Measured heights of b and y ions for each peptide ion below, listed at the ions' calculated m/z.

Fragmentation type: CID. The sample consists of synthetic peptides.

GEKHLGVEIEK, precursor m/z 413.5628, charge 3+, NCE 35
147.113; 230 = y1+
187.071; 160 = b2+
195.123; 20 = y3++
226.616; 140 = b4++
276.155; 90 = y2+
283.158; 230 = b5++
309.179; 80 = y5++
311.669; 250 = b6++
315.166; 40 = b3+
337.690; 40 = y6++
361.203; 340 = b7++
389.239; 370 = y3+
394.232; 790 = y7++
425.725; 250 = b8++
452.225; 380 = b4+
462.761; 460 = y8++
482.267; 280 = b9++
518.282; 640 = y4+
526.809; 860 = y9++
546.788; 380 = b10++
565.309; 110 = b5+
591.330; 30 = y10++
617.350; 390 = y5+
622.331; 120 = b6+
674.372; 1000 = y6+
721.399; 80 = b7+
787.456; 130 = y7+
850.442; 100 = b8+
924.515; 60 = y8+
963.526; 30 = b9+

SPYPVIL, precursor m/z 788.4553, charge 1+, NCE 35
245.186; 30 = y2+
348.155; 50 = b3+
441.307; 470 = y4+
445.208; 70 = b4+
544.277; 240 = b5+
604.370; 300 = y5+
657.361; 1000 = b6+
701.423; 20 = y6+

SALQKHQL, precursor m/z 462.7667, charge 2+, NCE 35
159.076; 60 = b2+
260.160; 90 = y2+
272.160; 110 = b3+
327.190; 50 = y5++
333.190; 30 = b6++
383.732; 610 = y6++
397.219; 1000 = y3+
400.219; 50 = b4+
419.251; 110 = y7++
525.314; 200 = y4+
528.314; 20 = b5+
653.373; 250 = y5+
665.373; 60 = b6+
766.457; 110 = y6+

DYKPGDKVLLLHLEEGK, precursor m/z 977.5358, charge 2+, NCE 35
333.177; 20 = y3+
407.193; 10 = b3+
462.219; 40 = y4+
508.774; 10 = b9++
561.267; 30 = b5+
575.304; 70 = y5+
575.845; 30 = y10++
676.294; 120 = b6+
690.388; 20 = b12++
697.406; 10 = y12++
712.362; 210 = y6+
725.917; 10 = y13++
746.930; 10 = b13++
774.443; 460 = y14++
804.389; 30 = b7+
811.451; 60 = b14++
825.446; 150 = y7+
838.491; 220 = y15++
875.972; 210 = b15++
903.457; 40 = b8+
904.483; 130 = b16++
920.022; 1000 = y16++
938.531; 120 = y8+
1016.541; 50 = b9+
1051.615; 140 = y9+
1129.625; 90 = b10+
1150.683; 90 = y10+
1242.709; 140 = b11+
1278.778; 220 = y11+
1379.768; 70 = b12+
1393.805; 20 = y12+
1450.826; 30 = y13+
1492.852; 50 = b13+
1547.879; 440 = y14+
1621.895; 40 = b14+

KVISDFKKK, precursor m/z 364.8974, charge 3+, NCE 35
147.113; 30 = y1+
275.689; 1000 = y4++
341.255; 10 = b3+
345.695; 50 = b6++
376.719; 20 = y6++
403.303; 10 = y3+
433.261; 130 = y7++
473.790; 110 = b8++
482.795; 380 = y8++
543.314; 300 = b5+
752.430; 10 = y6+

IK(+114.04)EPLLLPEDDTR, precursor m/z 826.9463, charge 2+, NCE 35
276.167; 130 = y2+
356.229; 140 = b2+
391.194; 50 = y3+
485.272; 450 = b3+
506.221; 30 = y4+
509.818; 10 = b8++
536.288; 20 = y9++
574.340; 20 = b9++
582.325; 50 = b4+
631.853; 30 = b10++
635.263; 40 = y5+
649.335; 30 = y11++
689.367; 90 = b11++
695.409; 120 = b5+
732.316; 1000 = y6+
739.891; 30 = b12++
770.404; 270 = y12++
808.493; 400 = b6+
845.400; 420 = y7+
921.577; 750 = b7+
958.484; 150 = y8+
1018.630; 20 = b8+
1071.568; 20 = y9+
1147.672; 20 = b9+
1168.621; 710 = y10+
1262.699; 50 = b10+
1297.663; 290 = y11+
1377.726; 150 = b11+
1478.774; 10 = b12+

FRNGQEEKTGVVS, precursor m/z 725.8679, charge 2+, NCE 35
304.187; 100 = y3+
366.675; 80 = b6++
418.220; 30 = b3+
462.256; 30 = y5+
475.241; 40 = b4+
495.244; 90 = b8++
545.767; 230 = b9++
574.278; 80 = b10++
590.351; 100 = y6+
603.300; 260 = b5+
623.812; 790 = b11++
652.334; 30 = y12++
673.347; 1000 = b12++
719.393; 40 = y7+
732.342; 280 = b6+
848.436; 30 = y8+
861.385; 680 = b7+
989.480; 490 = b8+
1090.528; 60 = b9+
1147.559; 50 = y11+
1246.617; 40 = b11+

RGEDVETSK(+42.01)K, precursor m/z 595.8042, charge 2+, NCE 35
214.130; 20 = b2+
317.218; 260 = y2+
343.172; 90 = b3+
343.659; 20 = b6++
394.183; 20 = b7++
404.250; 240 = y3+
424.722; 10 = y7++
458.199; 1000 = b4+
489.243; 10 = y8++
505.298; 540 = y4+
517.754; 30 = y9++
522.751; 30 = b9++
557.268; 200 = b5+
634.341; 110 = y5+
686.310; 650 = b6+
733.409; 900 = y6+
787.358; 350 = b7+
848.436; 110 = y7+
874.390; 430 = b8+
977.479; 10 = y8+
1034.500; 70 = y9+
1044.496; 770 = b9+

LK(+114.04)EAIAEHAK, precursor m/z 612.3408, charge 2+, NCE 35
218.150; 50 = y2+
278.148; 10 = y5++
355.209; 140 = y3+
356.229; 260 = b2+
370.208; 40 = y7++
435.240; 10 = b7++
484.251; 130 = y4+
485.272; 240 = b3+
503.769; 90 = b8++
539.288; 200 = b9++
555.289; 800 = y5+
556.309; 830 = b4+
668.373; 340 = y6+
669.393; 300 = b5+
739.410; 470 = y7+
740.430; 300 = b6+
868.452; 1000 = y8+
869.473; 430 = b7+
1006.532; 100 = b8+
1077.569; 90 = b9+

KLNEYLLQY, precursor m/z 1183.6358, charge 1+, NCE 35
485.272; 60 = b4+
648.335; 140 = b5+
699.371; 30 = y5+
761.419; 460 = b6+
828.414; 20 = y6+
874.503; 920 = b7+
942.457; 10 = y7+
1002.562; 1000 = b8+

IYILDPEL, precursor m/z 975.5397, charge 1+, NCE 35
277.155; 50 = b2+
358.197; 560 = y3+
390.239; 140 = b3+
473.224; 210 = y4+
503.323; 70 = b4+
586.308; 160 = y5+
618.350; 1000 = b5+
699.392; 110 = y6+
715.403; 40 = b6+
844.445; 460 = b7+
862.456; 10 = y7+